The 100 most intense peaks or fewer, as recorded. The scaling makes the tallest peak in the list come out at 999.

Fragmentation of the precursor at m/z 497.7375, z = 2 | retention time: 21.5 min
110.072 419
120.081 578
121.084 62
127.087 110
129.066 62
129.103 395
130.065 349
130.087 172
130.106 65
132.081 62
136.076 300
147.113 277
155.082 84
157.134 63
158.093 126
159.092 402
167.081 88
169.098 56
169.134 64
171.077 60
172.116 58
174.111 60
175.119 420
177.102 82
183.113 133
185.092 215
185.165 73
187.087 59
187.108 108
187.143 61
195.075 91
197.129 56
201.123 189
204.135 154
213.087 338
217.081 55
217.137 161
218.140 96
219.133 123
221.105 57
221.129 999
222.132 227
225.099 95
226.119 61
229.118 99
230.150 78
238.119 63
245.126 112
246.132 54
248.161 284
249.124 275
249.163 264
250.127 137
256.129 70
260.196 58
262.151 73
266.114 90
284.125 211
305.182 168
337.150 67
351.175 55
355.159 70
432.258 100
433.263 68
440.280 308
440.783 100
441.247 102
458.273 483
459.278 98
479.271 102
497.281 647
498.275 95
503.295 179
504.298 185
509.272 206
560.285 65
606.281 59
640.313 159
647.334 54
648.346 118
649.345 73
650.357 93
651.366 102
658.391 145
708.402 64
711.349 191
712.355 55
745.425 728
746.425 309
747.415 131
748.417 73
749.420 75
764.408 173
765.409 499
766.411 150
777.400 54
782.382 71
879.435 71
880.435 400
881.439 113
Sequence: (+26)-EGAAMGFTGK
Confidence in the match: 0.75
Precursor neutral mass: 993.460 Da
Peaks accounted for: 120.081: Imm-F, 121.084: Imm-F isotope, 129.103: y1-H2O, 130.087: y1-NH3, 130.106: y1-H2O isotope, 147.113: y1, 185.092: a2, 187.108: y2-NH3, 195.075: b2-H2O, 204.135: y2, 213.087: b2, 256.129: a3, 266.114: b3-H2O, 284.125: b3, 305.182: y3, 337.150: b4-H2O, 355.159: b4, 509.272: y5, 640.313: y6, 711.349: y7, 712.355: y7 isotope, 782.382: y8

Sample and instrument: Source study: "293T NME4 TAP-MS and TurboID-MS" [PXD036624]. Species sampled: Homo sapiens. Recorded for this sample: strain: HEK293T; material: cells; treatment: bait: NME4. Digestion of the proteins employed trypsin. Acquisition: HCD on Q Exactive HF.